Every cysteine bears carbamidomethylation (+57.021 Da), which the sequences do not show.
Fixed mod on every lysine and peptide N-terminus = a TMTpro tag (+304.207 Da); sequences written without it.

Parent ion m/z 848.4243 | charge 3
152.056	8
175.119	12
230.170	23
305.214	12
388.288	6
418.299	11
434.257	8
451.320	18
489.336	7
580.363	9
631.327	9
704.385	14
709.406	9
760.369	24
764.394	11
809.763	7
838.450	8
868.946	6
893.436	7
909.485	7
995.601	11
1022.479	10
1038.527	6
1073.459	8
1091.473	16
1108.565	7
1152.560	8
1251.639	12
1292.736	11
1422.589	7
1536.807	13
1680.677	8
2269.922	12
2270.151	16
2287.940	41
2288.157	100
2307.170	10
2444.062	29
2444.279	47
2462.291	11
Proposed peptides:
* EKEIS(+79.97)DDEAEEEK - 99%
Calculated mass: 2542.2509 Da; Precursor error: +0.1 ppm; Share of listed intensity explained: 22%; Bond coverage: 8 of 12; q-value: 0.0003; Protein match: Heat shock protein HSP 90-beta (Hsp90ab1, P11499); Residues: 222-234; Measured neutral mass: 2542.251 Da; Order not shown by the fragments: K2-E3, I4-D7
Fragment annotation: 305.214 -> cleaved tag, 434.257 -> b1, 451.320 -> y1, 580.363 -> y2, 704.385 -> b7-H3PO4++, 709.406 -> y3, 838.450 -> y4, 868.946 -> b10-H3PO4++, 909.485 -> y5, 995.601 -> b3, 1038.527 -> y6, 1292.736 -> b6-H3PO4, 1536.807 -> b8-H3PO4

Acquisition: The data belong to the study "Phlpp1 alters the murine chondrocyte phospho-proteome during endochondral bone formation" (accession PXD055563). The sample originates from Mus musculus. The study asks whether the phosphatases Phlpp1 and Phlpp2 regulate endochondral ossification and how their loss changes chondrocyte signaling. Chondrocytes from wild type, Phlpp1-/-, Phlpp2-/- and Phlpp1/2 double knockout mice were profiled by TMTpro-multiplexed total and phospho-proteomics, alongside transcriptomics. Recorded for this sample: material: chondrocytes; extract: phosphopeptide enriched (Fe-NTA); fraction: 02. Cleaved with trypsin. Analysis was carried out on Orbitrap Fusion Lumos.